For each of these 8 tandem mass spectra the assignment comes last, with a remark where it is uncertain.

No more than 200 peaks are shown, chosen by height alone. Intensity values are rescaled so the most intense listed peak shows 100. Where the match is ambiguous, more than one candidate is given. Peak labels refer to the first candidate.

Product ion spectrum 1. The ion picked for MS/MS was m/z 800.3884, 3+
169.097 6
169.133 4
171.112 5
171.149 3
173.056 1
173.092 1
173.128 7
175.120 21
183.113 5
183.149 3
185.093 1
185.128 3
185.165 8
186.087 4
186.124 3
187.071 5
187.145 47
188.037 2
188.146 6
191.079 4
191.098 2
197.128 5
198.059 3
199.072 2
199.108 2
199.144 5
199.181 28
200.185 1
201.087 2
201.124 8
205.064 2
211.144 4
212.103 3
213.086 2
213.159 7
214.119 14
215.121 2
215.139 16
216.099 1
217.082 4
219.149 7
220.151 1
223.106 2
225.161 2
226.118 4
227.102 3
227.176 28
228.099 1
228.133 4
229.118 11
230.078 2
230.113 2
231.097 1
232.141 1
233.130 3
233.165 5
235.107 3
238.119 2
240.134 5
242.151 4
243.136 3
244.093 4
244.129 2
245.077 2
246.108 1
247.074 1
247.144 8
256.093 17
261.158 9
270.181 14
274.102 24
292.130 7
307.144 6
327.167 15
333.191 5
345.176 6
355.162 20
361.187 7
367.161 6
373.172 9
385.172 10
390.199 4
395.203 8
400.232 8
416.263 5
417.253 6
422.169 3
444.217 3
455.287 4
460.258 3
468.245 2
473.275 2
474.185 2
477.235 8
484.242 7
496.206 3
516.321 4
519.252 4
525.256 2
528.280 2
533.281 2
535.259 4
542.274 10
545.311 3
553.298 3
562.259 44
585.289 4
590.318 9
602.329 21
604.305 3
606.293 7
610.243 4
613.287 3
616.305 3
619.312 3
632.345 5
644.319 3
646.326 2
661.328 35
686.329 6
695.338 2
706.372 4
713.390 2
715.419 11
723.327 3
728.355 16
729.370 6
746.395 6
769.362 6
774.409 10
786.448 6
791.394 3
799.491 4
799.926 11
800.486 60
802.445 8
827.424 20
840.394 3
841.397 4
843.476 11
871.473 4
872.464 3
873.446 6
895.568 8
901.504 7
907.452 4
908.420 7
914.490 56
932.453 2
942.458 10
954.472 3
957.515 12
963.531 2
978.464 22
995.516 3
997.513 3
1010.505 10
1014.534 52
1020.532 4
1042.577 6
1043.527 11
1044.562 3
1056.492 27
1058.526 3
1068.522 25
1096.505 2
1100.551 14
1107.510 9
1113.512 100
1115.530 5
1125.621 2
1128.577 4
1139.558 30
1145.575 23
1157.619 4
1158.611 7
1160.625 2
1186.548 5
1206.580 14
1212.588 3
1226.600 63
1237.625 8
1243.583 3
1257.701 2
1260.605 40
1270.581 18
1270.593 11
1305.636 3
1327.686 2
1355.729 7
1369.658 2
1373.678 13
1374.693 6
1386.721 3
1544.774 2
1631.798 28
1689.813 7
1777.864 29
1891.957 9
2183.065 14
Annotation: y1 at 175.120; y5 at 562.259; y6 at 661.328; y7 at 774.409; y9 at 978.464; y10 at 1107.510; y11 at 1270.581; y12 at 1369.658; b3 at 270.181; b4 at 417.253; b5 at 516.321; b11 at 1128.577; y11-CH4SO at 1206.580; y16-CH4SO at 1689.813; y19-NH3²⁺ at 1056.492
Match: GVLFVEPGTEVYEGM[Oxidation]IVGENSR with an M+1 precursor
Assignment confidence: 90%
Modifications: oxidation on M15
Molecular formula: C105H164N26O36S

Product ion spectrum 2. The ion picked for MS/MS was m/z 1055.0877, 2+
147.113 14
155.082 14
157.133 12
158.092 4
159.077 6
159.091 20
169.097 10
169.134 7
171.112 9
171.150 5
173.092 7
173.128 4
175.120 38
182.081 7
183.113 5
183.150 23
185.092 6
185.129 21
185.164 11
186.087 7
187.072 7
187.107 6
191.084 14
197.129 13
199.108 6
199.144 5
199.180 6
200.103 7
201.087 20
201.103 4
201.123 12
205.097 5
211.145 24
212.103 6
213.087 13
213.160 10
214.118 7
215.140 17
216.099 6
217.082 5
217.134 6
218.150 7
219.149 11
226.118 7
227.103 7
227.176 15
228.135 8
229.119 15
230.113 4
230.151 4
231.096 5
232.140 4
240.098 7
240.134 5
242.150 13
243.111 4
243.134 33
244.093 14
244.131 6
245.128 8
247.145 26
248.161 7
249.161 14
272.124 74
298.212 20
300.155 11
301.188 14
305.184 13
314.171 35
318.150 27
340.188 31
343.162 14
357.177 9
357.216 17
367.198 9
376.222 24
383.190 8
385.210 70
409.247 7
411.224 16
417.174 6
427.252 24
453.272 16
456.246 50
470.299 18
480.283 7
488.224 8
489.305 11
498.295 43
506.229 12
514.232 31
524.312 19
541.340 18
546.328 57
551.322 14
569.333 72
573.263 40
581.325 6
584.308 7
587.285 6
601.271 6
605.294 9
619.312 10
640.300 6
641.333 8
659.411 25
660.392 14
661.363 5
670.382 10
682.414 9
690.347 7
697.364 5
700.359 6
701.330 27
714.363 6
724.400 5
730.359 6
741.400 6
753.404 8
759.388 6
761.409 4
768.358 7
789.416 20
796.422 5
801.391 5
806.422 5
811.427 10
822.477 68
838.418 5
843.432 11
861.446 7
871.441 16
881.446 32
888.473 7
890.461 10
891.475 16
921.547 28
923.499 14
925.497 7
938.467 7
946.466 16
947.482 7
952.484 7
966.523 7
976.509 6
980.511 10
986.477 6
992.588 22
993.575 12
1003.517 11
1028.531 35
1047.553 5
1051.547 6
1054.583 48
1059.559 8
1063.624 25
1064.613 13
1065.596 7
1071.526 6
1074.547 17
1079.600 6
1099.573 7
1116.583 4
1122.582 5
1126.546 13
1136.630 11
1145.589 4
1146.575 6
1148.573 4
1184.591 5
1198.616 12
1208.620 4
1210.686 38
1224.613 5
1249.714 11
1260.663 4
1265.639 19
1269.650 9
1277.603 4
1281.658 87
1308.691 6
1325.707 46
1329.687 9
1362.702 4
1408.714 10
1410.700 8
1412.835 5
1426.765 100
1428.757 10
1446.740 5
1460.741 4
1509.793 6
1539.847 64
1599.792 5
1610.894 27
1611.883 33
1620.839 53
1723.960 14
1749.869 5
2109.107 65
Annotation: y1 at 147.113; y2 at 248.161; y3 at 305.184; y4 at 376.222; y5 at 489.305; y6 at 546.328; y7 at 659.411; y8 at 822.477; y9 at 921.547; y10 at 992.588; y11 at 1063.624; y12 at 1210.686; y13 at 1325.707; y14 at 1426.765; y15 at 1539.847; y16 at 1610.894; y17 at 1723.960; b3 at 272.124; b4 at 385.210; b5 at 498.295; b6 at 569.333; b7 at 682.414; y2-H2O at 230.151; y13-NH3 at 1308.691; b4-H2O at 367.198; b5-H2O at 480.283; b6-H2O at 551.322; a3 at 244.131; a4 at 357.216; a5 at 470.299; a6 at 541.340; AGT-H2O internal at 212.103; AGT internal at 230.113; AAV internal at 242.150; LLA internal at 298.212; AEL internal at 314.171
Match: AAELLAITDFAAVYLGLAGTK with an M+1 precursor
Assignment confidence: 99%
Modifications: none
Molecular formula: C98H158N22O29

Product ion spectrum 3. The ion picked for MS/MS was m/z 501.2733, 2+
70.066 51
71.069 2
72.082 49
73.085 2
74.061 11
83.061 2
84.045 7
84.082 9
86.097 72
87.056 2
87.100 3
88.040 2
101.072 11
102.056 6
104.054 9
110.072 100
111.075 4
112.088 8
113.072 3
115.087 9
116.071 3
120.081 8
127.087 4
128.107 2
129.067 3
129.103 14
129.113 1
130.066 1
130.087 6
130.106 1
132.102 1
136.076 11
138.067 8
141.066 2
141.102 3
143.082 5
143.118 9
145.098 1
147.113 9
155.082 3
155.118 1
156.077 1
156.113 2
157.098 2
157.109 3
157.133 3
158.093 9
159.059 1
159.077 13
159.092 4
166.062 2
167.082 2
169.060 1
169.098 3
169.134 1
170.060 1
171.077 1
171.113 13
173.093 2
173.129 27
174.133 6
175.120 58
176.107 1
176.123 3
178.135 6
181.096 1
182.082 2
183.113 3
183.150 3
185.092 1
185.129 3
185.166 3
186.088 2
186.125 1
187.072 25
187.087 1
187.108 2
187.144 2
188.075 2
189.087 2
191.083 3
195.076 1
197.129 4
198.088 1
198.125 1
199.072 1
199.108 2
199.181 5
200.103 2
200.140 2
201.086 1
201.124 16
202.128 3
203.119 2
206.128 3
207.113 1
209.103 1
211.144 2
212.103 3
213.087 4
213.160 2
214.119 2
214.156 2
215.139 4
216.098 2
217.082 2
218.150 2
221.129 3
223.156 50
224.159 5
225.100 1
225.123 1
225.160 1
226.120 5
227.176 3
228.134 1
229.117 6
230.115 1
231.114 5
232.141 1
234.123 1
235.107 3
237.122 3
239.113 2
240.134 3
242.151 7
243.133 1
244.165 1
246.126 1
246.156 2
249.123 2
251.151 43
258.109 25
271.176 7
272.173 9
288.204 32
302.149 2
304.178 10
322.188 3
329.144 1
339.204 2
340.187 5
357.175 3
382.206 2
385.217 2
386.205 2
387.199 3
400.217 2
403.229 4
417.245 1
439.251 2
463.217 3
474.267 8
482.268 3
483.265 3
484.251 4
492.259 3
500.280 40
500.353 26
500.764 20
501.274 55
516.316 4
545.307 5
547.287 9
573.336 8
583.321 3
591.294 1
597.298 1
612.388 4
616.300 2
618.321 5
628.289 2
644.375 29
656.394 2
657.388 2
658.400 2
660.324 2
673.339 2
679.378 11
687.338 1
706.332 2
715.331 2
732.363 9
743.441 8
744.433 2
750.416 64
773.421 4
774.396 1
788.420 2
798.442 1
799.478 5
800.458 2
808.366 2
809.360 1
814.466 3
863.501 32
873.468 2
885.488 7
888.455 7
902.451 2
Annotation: y1 at 175.120; y3 at 403.229; y4 at 474.267; y5 at 573.336; y6 at 644.375; y7 at 743.441; y8 at 814.466; b2 at 187.072; b3 at 258.109; b4 at 357.175; y1-H2O at 157.109; y1-NH3 at 158.093; y3-H2O at 385.217; y3-NH3 at 386.205; b2-H2O at 169.060; b8-H2O at 679.378; a1 at 88.040; a2 at 159.077; a3 at 230.115; precursor-NH3²⁺ at 492.259; AAV internal at 242.151; imm. V at 72.082; imm. E-H2O at 84.045; imm. E at 102.056; imm. R-NH3 at 112.088; imm. R at 129.113; imm. V M+1 at 73.085; y1 M+1 at 176.123
Match: DAAVAVAVER with an M+1 precursor
Assignment confidence: 85%
Close rivals: IGVNAGSLDR [5%]
More than one peptide fits the precursor and some of the fragments.
Modifications: none
Molecular formula: C42H73N13O15

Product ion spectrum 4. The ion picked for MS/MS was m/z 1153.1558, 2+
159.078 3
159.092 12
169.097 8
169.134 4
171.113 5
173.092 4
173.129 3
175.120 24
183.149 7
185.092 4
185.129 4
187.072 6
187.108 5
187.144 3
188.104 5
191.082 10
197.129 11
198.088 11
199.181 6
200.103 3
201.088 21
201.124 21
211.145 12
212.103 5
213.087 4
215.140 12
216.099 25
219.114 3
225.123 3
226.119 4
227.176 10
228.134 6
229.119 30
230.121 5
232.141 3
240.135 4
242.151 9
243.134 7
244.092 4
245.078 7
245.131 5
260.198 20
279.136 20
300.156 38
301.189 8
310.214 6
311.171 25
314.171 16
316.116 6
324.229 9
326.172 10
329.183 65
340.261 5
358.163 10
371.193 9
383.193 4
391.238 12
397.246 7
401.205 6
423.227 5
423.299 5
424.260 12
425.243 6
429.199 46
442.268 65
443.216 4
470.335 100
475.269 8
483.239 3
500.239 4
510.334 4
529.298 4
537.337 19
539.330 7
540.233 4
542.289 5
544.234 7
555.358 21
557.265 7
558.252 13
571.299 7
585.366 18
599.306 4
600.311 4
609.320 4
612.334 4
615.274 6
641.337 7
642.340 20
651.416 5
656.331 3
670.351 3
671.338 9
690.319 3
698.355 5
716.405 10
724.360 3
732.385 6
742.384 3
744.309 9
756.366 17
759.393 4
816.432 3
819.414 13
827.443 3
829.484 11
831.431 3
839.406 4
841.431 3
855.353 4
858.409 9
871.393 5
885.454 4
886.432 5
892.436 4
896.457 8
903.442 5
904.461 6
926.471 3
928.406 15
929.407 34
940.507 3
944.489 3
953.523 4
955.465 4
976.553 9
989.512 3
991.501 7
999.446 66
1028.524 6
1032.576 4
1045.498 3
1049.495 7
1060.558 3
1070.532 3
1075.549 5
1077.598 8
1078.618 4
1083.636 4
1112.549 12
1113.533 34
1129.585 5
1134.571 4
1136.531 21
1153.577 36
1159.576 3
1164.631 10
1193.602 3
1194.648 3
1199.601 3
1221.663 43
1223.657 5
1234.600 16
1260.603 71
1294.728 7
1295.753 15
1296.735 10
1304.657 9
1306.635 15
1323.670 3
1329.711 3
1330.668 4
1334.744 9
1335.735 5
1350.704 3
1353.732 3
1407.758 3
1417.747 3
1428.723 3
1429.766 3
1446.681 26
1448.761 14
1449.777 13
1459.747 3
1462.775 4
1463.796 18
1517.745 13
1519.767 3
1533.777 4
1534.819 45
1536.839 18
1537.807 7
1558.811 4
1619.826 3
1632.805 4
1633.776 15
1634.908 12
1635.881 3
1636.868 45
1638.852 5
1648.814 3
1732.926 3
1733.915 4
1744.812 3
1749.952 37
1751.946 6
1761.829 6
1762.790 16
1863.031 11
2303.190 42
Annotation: y2 at 260.198; y4 at 470.335; y5 at 585.366; y6 at 716.405; y7 at 829.484; y8 at 976.553; y9 at 1077.598; y10 at 1164.631; y11 at 1221.663; y12 at 1334.744; y15 at 1636.868; y16 at 1749.952; y17 at 1863.031; b2 at 216.099; b3 at 329.183; b4 at 442.268; b5 at 555.358; b10 at 1083.636; y15-NH3 at 1619.826; y16-NH3 at 1732.926; b2-H2O at 198.088; b3-H2O at 311.171; b4-H2O at 424.260; b4-NH3 at 425.243; b5-H2O at 537.337; b6-NH3 at 651.416; b9-NH3 at 953.523; a2 at 188.104; a3 at 301.189; PLL internal at 324.229; DPL internal at 326.172; ILI internal at 340.261; y16-NH3 M+1 at 1733.915
Match: NTILILTSNLGSTFLMDPLLK with an M+1 precursor
Assignment confidence: 90%
Modifications: none
Molecular formula: C105H178N24O31S

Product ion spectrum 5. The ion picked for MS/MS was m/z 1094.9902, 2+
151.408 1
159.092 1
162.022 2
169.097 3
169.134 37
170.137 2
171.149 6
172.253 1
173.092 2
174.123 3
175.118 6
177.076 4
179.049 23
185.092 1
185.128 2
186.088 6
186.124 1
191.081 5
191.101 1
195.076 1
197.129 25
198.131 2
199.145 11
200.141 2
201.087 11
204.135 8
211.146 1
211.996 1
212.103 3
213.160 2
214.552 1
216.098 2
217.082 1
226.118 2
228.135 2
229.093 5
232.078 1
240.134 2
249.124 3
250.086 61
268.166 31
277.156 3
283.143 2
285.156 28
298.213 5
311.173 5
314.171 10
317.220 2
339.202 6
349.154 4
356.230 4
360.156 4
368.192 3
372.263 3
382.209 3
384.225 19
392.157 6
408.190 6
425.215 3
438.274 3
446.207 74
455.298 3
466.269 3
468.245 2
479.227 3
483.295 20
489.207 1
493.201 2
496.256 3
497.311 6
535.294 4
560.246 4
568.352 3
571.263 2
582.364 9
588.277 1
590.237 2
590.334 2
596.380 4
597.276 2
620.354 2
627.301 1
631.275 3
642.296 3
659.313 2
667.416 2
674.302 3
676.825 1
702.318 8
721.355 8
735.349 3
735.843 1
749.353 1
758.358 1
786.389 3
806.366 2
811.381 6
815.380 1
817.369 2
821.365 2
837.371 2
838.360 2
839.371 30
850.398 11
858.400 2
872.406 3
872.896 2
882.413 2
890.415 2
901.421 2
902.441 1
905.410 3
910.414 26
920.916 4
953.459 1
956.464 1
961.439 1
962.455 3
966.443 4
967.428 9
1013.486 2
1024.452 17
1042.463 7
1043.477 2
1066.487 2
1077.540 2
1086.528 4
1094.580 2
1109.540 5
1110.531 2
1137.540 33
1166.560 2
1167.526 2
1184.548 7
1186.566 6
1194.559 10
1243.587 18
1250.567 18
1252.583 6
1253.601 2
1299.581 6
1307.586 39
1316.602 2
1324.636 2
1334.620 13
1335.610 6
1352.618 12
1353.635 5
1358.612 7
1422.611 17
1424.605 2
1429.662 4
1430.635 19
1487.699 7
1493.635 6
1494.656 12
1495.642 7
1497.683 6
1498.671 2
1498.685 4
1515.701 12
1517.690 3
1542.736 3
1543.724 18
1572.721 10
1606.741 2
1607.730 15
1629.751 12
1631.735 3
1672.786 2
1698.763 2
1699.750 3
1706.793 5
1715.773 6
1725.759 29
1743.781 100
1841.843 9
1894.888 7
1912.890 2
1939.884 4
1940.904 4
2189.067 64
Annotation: y1 at 179.049; y2 at 250.086; y3 at 349.154; y4 at 446.207; y7 at 674.302; y8 at 837.371; y16 at 1487.699; y19²⁺ at 872.896; b2 at 201.087; b3 at 314.171; b5 at 560.246; b6 at 631.275; b7 at 702.318; b8 at 839.371; b9 at 910.414; b10 at 967.428; b11 at 1024.452; b12 at 1137.540; b13 at 1194.559; b15 at 1352.618; b15²⁺ at 676.825; b16 at 1515.701; b16²⁺ at 758.358; b17 at 1572.721; b18 at 1629.751; b18²⁺ at 815.380; b19 at 1743.781; b19²⁺ at 872.406; b20²⁺ at 920.916; b21 at 1939.884; y16-H2O²⁺ at 735.349; b8-H2O at 821.365; b15-H2O at 1334.620; b16-H2O at 1497.683; b16-H2O²⁺ at 749.353; b18-H2O²⁺ at 806.366; b19-H2O at 1725.759; b21-H2O²⁺ at 961.439; a2 at 173.092; a8 at 811.381; a9 at 882.413; a12 at 1109.540; a13 at 1166.560; a15 at 1324.636; PV-CO internal at 169.134; AGG internal at 186.088; PV internal at 197.129; NP internal at 212.103; GGT internal at 216.098; GGL internal at 228.135; GGN internal at 229.093; PVA internal at 268.166; GGLG internal at 285.156; NPV internal at 311.173; GNPV internal at 368.192; NPVA internal at 382.209; YGGN internal at 392.157; PV-CO internal M+1 at 170.137; PV internal M+1 at 198.131; b16-H2O M+1 at 1498.685; b21 M+1 at 1940.904
Match: AEIMDAAHAGGLGGTYGGNPVAC[Carbamidomethyl]
Assignment confidence: 99%
Modifications: carbamidomethylation on C23
Molecular formula: C91H141N27O32S2
Mass error: -0.9 ppm

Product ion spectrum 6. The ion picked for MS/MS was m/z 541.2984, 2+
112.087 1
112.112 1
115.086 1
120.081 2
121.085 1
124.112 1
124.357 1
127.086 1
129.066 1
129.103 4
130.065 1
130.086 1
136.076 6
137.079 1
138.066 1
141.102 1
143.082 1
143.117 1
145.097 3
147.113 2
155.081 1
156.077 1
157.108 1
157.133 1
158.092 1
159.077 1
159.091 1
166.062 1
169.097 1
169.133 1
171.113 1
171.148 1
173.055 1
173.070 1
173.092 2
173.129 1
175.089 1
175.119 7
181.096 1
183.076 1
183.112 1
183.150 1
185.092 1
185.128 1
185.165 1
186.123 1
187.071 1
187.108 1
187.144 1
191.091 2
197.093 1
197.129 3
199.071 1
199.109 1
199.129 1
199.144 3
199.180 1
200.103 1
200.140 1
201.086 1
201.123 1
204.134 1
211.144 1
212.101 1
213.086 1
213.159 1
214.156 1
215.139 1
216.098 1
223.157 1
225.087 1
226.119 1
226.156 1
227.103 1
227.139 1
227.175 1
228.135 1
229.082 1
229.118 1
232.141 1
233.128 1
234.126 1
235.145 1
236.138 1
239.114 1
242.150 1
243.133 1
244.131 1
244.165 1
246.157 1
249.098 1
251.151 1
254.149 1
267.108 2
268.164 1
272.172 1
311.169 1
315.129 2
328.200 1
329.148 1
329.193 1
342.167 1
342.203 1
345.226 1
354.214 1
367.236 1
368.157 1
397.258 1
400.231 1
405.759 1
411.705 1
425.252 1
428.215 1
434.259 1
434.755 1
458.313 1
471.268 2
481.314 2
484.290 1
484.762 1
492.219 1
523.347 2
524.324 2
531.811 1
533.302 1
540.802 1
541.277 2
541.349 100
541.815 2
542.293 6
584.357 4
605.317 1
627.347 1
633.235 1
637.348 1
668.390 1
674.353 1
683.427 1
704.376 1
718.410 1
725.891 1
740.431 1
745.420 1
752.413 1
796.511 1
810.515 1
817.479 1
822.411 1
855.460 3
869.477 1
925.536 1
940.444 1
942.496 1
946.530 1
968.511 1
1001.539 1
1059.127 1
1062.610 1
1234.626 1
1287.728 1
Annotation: none made
Match: not identified

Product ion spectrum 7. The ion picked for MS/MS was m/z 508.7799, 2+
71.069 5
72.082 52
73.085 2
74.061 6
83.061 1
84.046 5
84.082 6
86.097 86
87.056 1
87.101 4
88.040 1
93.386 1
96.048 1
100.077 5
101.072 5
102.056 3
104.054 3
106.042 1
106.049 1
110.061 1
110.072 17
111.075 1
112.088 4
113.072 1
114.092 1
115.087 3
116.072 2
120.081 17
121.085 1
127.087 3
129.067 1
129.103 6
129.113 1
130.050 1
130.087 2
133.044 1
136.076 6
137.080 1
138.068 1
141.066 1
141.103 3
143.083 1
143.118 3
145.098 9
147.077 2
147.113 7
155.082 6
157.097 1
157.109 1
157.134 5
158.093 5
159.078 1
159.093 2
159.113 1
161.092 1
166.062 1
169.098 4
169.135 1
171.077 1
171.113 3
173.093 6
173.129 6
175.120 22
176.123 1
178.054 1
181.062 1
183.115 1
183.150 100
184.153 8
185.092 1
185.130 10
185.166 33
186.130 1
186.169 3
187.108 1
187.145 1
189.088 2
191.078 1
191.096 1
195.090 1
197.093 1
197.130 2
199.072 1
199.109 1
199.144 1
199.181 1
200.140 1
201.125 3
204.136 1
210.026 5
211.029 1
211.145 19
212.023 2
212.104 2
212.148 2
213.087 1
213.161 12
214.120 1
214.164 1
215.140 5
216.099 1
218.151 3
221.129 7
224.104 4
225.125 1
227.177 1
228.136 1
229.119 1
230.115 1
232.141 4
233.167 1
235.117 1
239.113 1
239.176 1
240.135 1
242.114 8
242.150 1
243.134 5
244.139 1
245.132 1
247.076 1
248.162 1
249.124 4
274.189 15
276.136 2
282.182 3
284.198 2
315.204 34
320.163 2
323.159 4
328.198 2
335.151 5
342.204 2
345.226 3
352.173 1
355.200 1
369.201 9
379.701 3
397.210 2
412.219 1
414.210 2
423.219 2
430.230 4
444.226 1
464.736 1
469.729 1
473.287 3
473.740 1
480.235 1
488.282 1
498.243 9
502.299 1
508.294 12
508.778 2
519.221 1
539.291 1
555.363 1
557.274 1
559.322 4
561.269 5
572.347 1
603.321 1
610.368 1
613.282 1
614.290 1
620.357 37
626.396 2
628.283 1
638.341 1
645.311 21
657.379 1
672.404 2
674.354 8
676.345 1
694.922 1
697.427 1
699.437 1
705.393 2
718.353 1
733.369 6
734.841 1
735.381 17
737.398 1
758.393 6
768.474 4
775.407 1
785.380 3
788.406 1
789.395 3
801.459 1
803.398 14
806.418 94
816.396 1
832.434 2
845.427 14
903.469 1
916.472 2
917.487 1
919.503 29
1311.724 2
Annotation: y1 at 147.113; y2 at 218.151; y3 at 315.204; y4 at 430.230; y5 at 561.269; y6 at 674.354; y7 at 803.398; b2 at 213.161; b3 at 342.204; y1-H2O at 129.103; y1-NH3 at 130.087; y2-H2O at 200.140; y2-NH3 at 201.125; y4-H2O at 412.219; y7-H2O at 785.380; a2 at 185.166; imm. V at 72.082; imm. E-H2O at 84.046; imm. K-NH3 at 84.082; imm. L/I at 86.097; imm. D at 88.040; imm. E at 102.056; imm. M at 104.054; imm. V M+1 at 73.085; imm. L/I M+1 at 87.101; a2 M+1 at 186.169; b2 M+1 at 214.164
Match: VLELMDPAK with an M+1 precursor
Assignment confidence: 99%
Modifications: none
Molecular formula: C45H78N10O14S
Further peaks fit a co-eluting peptide: PIADFQGLR [z=2] - y1 at 175.120; b2 at 211.145; b3 at 282.182; y3 at 345.226; b4 at 397.210; y4 at 473.287; y5 at 620.357; y6 at 735.381; y7 at 806.418; y8 at 919.503

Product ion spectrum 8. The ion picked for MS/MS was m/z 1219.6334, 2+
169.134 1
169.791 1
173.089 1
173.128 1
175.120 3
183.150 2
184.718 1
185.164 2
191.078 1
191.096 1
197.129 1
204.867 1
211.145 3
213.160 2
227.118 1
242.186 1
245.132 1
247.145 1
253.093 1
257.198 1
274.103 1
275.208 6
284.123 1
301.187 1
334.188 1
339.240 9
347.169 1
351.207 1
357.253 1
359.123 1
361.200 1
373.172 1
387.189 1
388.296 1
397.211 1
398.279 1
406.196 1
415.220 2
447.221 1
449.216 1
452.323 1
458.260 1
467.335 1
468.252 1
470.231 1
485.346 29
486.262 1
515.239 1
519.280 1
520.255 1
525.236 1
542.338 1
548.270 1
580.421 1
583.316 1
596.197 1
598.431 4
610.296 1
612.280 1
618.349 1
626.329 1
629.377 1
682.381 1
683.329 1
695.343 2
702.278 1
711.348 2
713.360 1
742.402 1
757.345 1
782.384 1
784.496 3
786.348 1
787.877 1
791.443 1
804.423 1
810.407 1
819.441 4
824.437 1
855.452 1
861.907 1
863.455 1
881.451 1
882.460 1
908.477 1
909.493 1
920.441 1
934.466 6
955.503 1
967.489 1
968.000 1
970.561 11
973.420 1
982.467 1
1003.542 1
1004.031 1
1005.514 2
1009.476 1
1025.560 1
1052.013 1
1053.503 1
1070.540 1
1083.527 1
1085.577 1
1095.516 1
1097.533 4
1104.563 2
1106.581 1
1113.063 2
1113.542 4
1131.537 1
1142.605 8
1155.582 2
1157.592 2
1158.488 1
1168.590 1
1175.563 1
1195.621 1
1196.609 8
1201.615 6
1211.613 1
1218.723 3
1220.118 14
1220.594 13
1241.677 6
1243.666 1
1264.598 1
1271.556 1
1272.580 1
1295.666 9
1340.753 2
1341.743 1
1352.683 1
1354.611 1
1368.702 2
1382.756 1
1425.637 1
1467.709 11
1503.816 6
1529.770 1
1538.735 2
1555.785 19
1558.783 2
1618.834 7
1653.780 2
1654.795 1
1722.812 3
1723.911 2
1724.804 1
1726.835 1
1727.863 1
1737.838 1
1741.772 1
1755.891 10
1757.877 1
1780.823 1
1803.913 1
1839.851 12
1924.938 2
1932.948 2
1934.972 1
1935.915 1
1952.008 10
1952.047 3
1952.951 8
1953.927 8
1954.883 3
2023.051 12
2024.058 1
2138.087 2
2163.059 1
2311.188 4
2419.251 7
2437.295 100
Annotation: y2 at 275.208; y3 at 388.296; y4 at 485.346; y5 at 598.431; y7 at 784.496; y9 at 970.561; y10 at 1085.577; y11 at 1142.605; y12 at 1241.677; y13 at 1340.753; y14 at 1503.816; y15 at 1618.834; y16 at 1755.891; y18 at 1952.008; y19 at 2023.051; y20 at 2138.087; y21²⁺ at 1113.063; b2 at 213.160; b4 at 415.220; b5 at 486.262; b6 at 583.316; b7 at 682.381; b8 at 819.441; b9 at 934.466; b10 at 1097.533; b11 at 1196.609; b12 at 1295.666; b13 at 1352.683; b14 at 1467.709; b16 at 1653.780; b18 at 1839.851; b18²⁺ at 920.441; b19 at 1952.951; b21 at 2163.059; y2-H2O at 257.198; y4-H2O at 467.335; y18-NH3 at 1934.972; y21-NH3²⁺ at 1104.563; b4-H2O at 397.211; b5-H2O at 468.252; a2 at 185.164; a5 at 458.260; a8 at 791.443; a19 at 1924.938; PV-CO internal at 169.134; IP-CO internal at 183.150; PV internal at 197.129; IP internal at 211.145; LK internal at 242.186; HD internal at 253.093; SDA internal at 274.103; DAP internal at 284.123; PVH internal at 334.188; PLK internal at 339.240; GDGE internal at 359.123; VSDA internal at 373.172; PVHD internal at 449.216; IPLK internal at 452.323; PVHDY internal at 612.280; PVHDYV internal at 711.348; b16 M+1 at 1654.795; y19 M+1 at 2024.058
Match: IVSDAPVHDYVVGDGEGEIPLKK with an M+1 precursor
Assignment confidence: 99%
Modifications: none
Molecular formula: C109H173N27O36

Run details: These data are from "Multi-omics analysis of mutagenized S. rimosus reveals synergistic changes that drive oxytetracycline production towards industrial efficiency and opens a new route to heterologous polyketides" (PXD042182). The sample originates from Streptomyces rimosus subsp. rimosus. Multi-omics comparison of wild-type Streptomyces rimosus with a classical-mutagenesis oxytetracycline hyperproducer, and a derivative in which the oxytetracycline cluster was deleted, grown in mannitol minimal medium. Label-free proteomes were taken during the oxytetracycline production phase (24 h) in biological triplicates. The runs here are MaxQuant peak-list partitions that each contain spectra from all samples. Digestion was done with trypsin. Mass spectrometer: Q Exactive HF. Fragment m/z values are singly charged equivalents where a charge could be assigned, and as recorded otherwise.